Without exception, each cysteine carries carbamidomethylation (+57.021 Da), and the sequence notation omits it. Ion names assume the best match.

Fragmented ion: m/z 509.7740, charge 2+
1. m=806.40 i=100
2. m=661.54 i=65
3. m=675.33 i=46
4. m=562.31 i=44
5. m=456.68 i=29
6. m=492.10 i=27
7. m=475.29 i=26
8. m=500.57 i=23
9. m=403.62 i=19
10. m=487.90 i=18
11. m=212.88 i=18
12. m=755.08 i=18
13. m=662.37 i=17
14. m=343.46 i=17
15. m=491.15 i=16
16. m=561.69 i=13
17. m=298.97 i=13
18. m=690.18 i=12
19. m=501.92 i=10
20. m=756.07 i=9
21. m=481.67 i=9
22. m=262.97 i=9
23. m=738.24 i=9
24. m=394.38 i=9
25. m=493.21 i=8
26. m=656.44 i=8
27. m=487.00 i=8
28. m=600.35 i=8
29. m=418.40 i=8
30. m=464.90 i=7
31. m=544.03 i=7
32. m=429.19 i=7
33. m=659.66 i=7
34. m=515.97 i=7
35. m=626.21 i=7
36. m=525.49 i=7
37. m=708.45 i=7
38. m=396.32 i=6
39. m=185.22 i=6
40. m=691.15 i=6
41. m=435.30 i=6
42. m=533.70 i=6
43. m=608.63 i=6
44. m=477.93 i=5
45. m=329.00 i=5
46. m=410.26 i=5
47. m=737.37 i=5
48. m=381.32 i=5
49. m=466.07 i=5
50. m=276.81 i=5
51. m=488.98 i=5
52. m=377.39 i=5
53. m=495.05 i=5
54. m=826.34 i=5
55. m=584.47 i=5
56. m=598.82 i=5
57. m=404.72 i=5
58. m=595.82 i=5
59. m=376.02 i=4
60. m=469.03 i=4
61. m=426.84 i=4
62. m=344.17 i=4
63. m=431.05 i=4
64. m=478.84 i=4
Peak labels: y7 (806.40) | y6 (675.33) | y5 (562.31) | y4 (475.29) | y7^2 (403.62) | a2 (185.22) | b8-H2O (826.34) | b3 (344.17)
Interpretation: VLMLSDNAR
Reliability: confident
Elemental formula: C42H75N13O14S
Precursor error: +5.6 ppm
Matched intensity: 31%
Backbone bonds with an ion: 4 of 8
Order not fixed by the main ion series: V1-L2, D6-R9

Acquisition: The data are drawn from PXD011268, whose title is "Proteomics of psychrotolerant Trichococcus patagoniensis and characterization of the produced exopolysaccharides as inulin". The specimen is from Trichococcus patagoniensis. Conditions of this sample: strain: DSM 18806T; material: cells; treatment: growth at 0 °C; extract: French press lysate, in-gel tryptic digest; fraction: gel slice b. Protein cleavage by trypsin. Fragmentation was carried out by CID, with LTQ Orbitrap as the instrument. Low-resolution MS/MS; allow 0.5 m/z on fragment masses.